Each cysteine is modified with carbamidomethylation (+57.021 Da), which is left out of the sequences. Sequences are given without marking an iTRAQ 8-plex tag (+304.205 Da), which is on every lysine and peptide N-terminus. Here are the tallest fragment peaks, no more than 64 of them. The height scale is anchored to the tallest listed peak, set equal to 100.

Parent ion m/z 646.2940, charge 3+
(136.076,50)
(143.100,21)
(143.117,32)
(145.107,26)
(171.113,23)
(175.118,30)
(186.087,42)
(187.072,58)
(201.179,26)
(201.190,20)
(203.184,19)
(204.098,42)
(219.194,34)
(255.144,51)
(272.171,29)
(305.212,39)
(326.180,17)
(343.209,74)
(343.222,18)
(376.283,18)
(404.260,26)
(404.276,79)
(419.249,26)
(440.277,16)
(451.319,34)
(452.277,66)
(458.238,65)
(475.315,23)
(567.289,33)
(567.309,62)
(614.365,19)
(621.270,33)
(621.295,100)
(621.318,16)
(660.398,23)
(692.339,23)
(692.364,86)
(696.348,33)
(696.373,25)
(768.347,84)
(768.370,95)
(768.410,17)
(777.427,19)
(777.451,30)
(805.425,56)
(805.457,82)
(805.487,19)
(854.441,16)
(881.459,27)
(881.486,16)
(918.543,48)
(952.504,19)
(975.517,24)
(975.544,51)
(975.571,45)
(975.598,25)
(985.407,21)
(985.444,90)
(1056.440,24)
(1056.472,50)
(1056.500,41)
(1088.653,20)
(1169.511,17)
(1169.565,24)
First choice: FDESSDALFYDAPR
Est. probability: 0.99
Modified residues: only the fixed ones; Chemical formula: C80[13C]7H125N20[15N]O29; Precursor error: -28.7 ppm; Share of listed intensity explained: 38%; Bond coverage: 11 of 13; Measured neutral mass: 1935.860 Da
Assigned peaks: 621.295 [y(5)+], 768.370 [y(6)+], 985.444 [b(6)+], 343.209 [y(3)+], 452.277 [b(1)+], 458.238 [y(4)+], 567.309 [b(2)+], 255.144 [y(2)-NH3+], 136.076 [Imm-Y], 1056.472 [b(7)+], 305.212 [intact tag], 696.348 [b(3)+], 175.118 [y(1)+], 272.171 [y(2)+], 881.459 [y(7)+], 1169.565 [b(8)+], 952.504 [y(8)+], 326.180 [y(3)-NH3+]

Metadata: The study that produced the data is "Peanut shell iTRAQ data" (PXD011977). Source organism: Arachis hypogaea. Conditions of this sample: run type: fraction series; material: shell; extract: high-pH reversed-phase peptide fraction; itraq channels: mixed treatment conditions. Proteolysis: trypsin. Data acquired on TripleTOF 5600.